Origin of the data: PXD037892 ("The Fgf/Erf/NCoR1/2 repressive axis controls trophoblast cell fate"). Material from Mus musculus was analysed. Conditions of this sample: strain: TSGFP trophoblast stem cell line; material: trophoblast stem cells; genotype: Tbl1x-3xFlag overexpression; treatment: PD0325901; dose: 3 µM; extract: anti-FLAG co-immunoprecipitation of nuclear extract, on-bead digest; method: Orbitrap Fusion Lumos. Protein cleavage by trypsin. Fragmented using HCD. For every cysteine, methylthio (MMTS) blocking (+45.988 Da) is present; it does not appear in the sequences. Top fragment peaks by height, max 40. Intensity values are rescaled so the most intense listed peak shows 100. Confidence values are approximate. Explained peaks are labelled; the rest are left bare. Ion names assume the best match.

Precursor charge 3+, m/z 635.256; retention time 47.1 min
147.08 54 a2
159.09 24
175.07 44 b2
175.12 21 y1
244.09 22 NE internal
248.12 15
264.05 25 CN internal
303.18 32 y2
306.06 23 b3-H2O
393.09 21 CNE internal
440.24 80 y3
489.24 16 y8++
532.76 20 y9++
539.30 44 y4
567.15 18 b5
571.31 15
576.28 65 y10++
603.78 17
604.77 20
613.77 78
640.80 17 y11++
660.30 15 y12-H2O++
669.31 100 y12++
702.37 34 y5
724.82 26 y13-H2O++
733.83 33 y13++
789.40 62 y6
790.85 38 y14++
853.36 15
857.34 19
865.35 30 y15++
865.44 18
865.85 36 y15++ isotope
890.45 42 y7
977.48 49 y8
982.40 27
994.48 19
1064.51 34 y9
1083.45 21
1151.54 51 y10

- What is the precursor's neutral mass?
  Subtract 1.00728 from the m/z and multiply the result by 3: 1902.746 Da.

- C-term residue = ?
  It is arginine (R).

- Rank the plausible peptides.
  SSCNEGESSSTSYVHQR
How sure: firm, 99%
Not ruled out: n/a

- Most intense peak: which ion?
  The peak at m/z 669.31 is the ion y12++, which here means the last 12 residues (GESSSTSYVHQR), charge 2+.

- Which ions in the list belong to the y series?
  y1, y2, y3, y4, y5, y6, y7, y8, y9, y10, y11, y12, y13, y14 and y15.

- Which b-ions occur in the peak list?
  b2 and b5.

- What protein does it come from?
  MAX gene-associated protein (Mga, A2AWL7), residues 1304 to 1320.